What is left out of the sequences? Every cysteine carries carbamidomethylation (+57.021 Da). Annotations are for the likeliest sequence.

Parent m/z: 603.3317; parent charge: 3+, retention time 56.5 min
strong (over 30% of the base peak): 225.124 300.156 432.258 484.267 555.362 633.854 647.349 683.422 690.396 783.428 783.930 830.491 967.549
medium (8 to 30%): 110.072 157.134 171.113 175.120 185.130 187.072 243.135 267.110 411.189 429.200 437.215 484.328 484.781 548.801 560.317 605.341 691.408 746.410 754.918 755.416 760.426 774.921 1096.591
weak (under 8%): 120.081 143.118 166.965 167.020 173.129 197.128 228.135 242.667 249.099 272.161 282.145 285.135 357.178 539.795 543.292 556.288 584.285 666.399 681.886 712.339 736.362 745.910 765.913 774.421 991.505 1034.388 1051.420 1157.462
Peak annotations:
m/z 175.120: y1 +R
m/z 484.328: y4 +PLV
m/z 242.667: y4^2+
m/z 555.362: y5 +A
m/z 683.422: y6 +Q
m/z 830.491: y7 +F
m/z 967.549: y8 +H
m/z 1096.591: y9 +E
m/z 548.801: y9^2+
m/z 605.341: y10^2+ +L
m/z 633.854: y11^2+ +G
m/z 690.396: y12^2+ +L
m/z 754.918: y13^2+ +E
m/z 783.428: y14^2+ +G
m/z 560.317: y15^3+ +L
m/z 243.135: b2 +[+42.0106]-SL
m/z 300.156: b3 +G
m/z 429.200: b4 +E
m/z 666.399: y6-NH3
m/z 539.795: y9-H2O^2+
m/z 681.886: y12-NH3^2+
m/z 745.910: y13-H2O^2+
m/z 746.410: y13-NH3^2+
m/z 774.421: y14-H2O^2+
m/z 774.921: y14-NH3^2+
m/z 225.124: b2-H2O
m/z 282.145: b3-H2O
m/z 411.189: b4-H2O
m/z 272.161: a3
m/z 143.118: internal LG-CO
m/z 171.113: internal LG
m/z 187.072: internal GE
m/z 249.099: internal EH-H2O
m/z 267.110: internal EH
m/z 285.135: internal HF
m/z 357.178: internal GELG
m/z 437.215: internal GLEH
m/z 110.072: imm. H
m/z 120.081: imm. F
m/z 755.416: y13^2+ isotope
m/z 783.930: y14^2+ isotope
Best hit: [+42.0106]-SLGELGLEHFQAPLVR (0.99)
Formula: C82H130N22O24; Precursor mass error: +5.8 ppm; Bonds covered: 13 of 15; Protein match: Opioid growth factor receptor (OGFR, Q9NZT2); Species: Homo sapiens; Measured neutral mass: 1806.973 Da

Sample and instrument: Derived from Homo sapiens. Digestion was done with trypsin. Fragmentation used: HCD.